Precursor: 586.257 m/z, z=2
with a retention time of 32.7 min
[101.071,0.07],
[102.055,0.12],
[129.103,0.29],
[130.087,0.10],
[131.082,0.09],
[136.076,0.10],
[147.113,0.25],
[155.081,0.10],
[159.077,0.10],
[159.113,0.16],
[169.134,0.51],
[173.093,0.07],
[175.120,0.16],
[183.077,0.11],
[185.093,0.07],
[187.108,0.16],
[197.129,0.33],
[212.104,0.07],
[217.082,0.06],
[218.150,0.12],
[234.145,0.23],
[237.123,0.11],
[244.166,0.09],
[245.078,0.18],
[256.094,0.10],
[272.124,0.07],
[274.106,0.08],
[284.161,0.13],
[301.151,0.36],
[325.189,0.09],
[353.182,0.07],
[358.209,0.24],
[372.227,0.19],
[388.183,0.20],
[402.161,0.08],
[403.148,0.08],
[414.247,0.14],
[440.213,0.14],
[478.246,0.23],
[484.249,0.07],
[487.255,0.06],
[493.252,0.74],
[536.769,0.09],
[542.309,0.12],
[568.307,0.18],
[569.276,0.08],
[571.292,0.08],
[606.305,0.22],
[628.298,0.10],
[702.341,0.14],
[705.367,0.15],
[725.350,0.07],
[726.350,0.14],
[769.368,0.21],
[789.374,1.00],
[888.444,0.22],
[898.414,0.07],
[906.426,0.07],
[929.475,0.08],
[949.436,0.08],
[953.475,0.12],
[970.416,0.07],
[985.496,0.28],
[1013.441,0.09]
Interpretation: ASDEYQGVM[Oxidation]R
Match confidence: high, 90%
Competing matches: nothing close
Molecular formula: C47H74N14O19S; Backbone bonds with an ion: 6 of 9; Source protein: N-acetylgalactosamine-6-sulfatase (GALNS, A0A8V0XWJ8); Position in protein: 448-457; Protein's organism: Gallus gallus; Measured neutral mass: 1170.499 Da; Peptide ends: one end was not made by the enzyme; Residues whose order the peaks leave open: A1-S2, G7-M9
Annotated peaks: 175.12 y1, 478.25 y4, 606.31 y5, 769.37 y6, 898.41 y7, 1013.44 y8, 159.08 b2, 274.11 b3, 403.15 b4, 414.25 y4-CH4SO, 542.31 y5-CH4SO, 705.37 y6-CH4SO, 949.44 y8-CH4SO, 256.09 b3-H2O, 131.08 a2, 101.07 imm(Q), 102.06 imm(E), 136.08 imm(Y)

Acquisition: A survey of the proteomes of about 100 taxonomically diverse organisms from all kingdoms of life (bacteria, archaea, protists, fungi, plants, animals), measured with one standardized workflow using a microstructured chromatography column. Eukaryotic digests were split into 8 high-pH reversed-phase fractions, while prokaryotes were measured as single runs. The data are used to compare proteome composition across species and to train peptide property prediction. Conditions of this sample: organism: Gallus gallus; fraction: high-pH fraction 7. Digest: trypsin. The instrument was Q Exactive, and the fragmentation method was HCD.